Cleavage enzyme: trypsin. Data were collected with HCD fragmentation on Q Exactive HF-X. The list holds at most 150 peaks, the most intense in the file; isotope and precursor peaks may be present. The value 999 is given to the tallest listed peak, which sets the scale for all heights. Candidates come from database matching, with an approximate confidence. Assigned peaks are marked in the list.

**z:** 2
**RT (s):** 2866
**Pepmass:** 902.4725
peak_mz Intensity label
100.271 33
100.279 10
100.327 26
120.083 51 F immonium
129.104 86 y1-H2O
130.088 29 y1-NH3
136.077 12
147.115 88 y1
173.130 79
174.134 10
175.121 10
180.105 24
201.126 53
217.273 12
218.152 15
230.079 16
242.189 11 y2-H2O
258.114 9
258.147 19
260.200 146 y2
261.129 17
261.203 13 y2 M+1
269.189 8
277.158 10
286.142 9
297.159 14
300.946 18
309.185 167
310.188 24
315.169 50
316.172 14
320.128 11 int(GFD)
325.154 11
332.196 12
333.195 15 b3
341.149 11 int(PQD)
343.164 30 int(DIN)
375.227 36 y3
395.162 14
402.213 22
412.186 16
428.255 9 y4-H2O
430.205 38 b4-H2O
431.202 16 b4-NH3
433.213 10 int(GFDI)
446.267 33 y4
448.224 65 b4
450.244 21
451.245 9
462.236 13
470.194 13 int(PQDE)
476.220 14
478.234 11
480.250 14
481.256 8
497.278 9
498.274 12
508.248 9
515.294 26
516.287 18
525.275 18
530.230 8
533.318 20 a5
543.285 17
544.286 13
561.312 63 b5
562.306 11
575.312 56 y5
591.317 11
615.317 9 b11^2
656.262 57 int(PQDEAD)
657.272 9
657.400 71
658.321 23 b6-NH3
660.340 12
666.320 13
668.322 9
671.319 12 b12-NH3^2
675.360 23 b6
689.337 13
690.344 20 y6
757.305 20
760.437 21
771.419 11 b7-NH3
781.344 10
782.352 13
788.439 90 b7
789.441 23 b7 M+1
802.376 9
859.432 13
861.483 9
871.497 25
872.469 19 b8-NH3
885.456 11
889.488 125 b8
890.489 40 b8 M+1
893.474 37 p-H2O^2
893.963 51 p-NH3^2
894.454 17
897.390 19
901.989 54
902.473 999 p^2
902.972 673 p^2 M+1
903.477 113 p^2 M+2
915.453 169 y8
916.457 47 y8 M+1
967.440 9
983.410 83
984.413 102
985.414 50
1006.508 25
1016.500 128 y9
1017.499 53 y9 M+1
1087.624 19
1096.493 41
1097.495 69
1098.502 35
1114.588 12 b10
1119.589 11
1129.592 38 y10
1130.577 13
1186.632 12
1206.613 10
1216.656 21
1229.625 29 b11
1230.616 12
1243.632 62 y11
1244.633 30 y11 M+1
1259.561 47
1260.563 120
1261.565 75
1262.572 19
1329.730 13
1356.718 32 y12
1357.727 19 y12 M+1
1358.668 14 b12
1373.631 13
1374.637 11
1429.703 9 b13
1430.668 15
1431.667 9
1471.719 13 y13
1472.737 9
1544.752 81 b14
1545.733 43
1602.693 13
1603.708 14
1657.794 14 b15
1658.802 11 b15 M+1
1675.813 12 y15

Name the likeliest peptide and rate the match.
#1 KGFDINITPQDEADLK (confidence 0.99)

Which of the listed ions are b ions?
b3, b4, b5, b6, b7, b8, b10, b11, b12, b13, b14 and b15.

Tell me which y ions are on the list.
y1, y2, y3, y4, y5, y6, y8, y9, y10, y11, y12, y13 and y15.

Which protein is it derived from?
6-phospho-beta-glucosidase (KII88_03065, A0AB35FY45, Leuconostoc gelidum), residues 287 to 302; it is shared, with other genes numbering 1.

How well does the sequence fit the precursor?
The expected m/z is 902.4598, making the error +14.1 ppm.